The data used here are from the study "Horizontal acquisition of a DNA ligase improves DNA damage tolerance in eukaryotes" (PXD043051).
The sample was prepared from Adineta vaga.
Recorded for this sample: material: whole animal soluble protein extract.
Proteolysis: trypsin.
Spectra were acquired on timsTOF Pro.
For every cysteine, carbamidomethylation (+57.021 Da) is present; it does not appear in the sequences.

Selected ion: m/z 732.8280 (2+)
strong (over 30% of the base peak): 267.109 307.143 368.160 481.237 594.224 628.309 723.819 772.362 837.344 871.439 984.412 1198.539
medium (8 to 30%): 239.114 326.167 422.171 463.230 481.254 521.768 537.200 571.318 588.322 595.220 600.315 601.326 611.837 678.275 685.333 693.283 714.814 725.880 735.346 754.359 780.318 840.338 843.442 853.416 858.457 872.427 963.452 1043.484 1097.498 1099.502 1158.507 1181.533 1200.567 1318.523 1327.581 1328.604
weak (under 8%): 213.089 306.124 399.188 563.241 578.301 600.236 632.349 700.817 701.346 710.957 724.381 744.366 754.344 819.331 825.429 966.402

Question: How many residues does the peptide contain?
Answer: Number of residues: 13.

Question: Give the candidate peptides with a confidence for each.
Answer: HETLFGSVGDDCK - very strong, 99%

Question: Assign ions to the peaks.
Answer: y2 = 307.14, y3 = 422.17, y4 = 537.20, y5 = 594.22, y6 = 693.28, y7 = 780.32, y8 = 837.34, y9 = 984.41, y10 = 1097.50, y11 = 1198.54, y12 = 1327.58, b2 = 267.11, b3 = 368.16, b4 = 481.24, b5 = 628.31, b6 = 685.33, b7 = 772.36, b8 = 871.44, b10 = 1043.48, b11 = 1158.51, b12 = 1318.52, y8-H2O = 819.33, y9-H2O = 966.40, y11-NH3 = 1181.53, b4-H2O = 463.23, b7-H2O = 754.36, b8-H2O = 853.42, a2 = 239.11, a5 = 600.32, a7 = 744.37, a8 = 843.44, p-H2O(2+) = 723.82

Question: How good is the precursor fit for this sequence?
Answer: The m/z should be 732.8248 in theory, so the error is +4.3 ppm.